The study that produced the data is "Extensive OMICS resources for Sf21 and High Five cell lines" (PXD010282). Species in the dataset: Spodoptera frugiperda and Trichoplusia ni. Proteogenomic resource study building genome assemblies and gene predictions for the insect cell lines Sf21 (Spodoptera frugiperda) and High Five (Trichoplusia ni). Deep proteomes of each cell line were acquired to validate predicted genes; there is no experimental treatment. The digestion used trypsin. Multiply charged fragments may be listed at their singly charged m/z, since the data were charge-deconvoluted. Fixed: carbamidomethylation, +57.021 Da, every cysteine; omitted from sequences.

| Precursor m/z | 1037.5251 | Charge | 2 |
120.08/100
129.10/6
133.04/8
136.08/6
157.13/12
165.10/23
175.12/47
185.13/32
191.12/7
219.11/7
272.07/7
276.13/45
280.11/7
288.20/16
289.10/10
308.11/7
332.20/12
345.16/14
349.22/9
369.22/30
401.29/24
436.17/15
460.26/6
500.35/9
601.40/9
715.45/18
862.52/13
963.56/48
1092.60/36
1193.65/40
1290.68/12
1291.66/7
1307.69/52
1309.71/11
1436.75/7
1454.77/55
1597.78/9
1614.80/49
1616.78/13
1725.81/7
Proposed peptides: {"LAFQCFNTETFNTVILR": "confident, 99%"}
Formula: C94H144N24O27S
Mass error: +0.1 ppm
Intensity explained: 85%
Bonds covered: 15 of 16
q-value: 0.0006
Precursor neutral mass: 2073.036 Da
What each peak is: 120.08: imm F | 133.04: imm C(cam) | 157.13: a2 | 175.12: y1 | 185.13: b2 | 191.12: int(AF-28) | 219.11: int(AF) | 276.13: int(FQ) | 280.11: int(CF-28) | 288.20: y2 | 289.10: int(QC) | 308.11: int(CF) | 332.20: b3 | 401.29: y3 | 436.17: int(FQC) | 460.26: b4 | 500.35: y4 | 601.40: y5 | 715.45: y6 | 862.52: y7 | 963.56: y8 | 1092.60: y9 | 1193.65: y10 | 1290.68: y11-17 | 1307.69: y11 | 1436.75: y12-18 | 1454.77: y12 | 1597.78: y13-17 | 1614.80: y13 | 1725.81: y14-17